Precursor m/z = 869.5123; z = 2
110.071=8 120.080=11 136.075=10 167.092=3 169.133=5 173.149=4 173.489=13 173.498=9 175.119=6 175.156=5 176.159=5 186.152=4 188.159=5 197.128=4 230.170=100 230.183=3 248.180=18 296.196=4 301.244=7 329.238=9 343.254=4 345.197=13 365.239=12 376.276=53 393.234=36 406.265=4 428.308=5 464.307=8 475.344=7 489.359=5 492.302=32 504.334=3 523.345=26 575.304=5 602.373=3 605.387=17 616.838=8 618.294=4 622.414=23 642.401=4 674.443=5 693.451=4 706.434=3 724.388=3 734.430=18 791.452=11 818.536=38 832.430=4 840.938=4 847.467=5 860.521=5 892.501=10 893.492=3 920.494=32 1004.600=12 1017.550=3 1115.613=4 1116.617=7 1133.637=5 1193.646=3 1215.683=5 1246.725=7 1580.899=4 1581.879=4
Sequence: (tmt)-YVLEGEPVVFK(tmt) 0.99
Modifications: a TMT 6/10/11-plex tag on the N-terminus and a TMT 6/10/11-plex tag on K11
Theoretical neutral mass: 1737.0119 Da
Error: -1.0 ppm
Share of listed intensity explained: 70%
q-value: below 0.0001
Precursor neutral mass: 1737.010 Da
Residues the ladder does not order: none
Assigned peaks:
y1 376.276
y2 523.345
y3 622.414
y5 818.536
y7 1004.600
y8 1133.637
y9 1246.725
b1 393.234
b2 492.302
b3 605.387
b4 734.430
b5 791.452
b6 920.494
b7 1017.550
b8 1116.617
b9 1215.683
a1 365.239
a2 464.307
a4 706.434
a6 892.501
int(PV-CO) 169.133
int(PV) 197.128
int(PVV) 296.196
imm. F 120.080
imm. Y 136.075
cleaved tag 230.170

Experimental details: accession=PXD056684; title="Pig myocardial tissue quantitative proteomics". The origin of the sample is Sus scrofa domesticus. Experimental condition: strain: Large White; material: myocardial tissue. For digestion, trypsin was used. MS2 spectra: HCD, acquired on Orbitrap Fusion.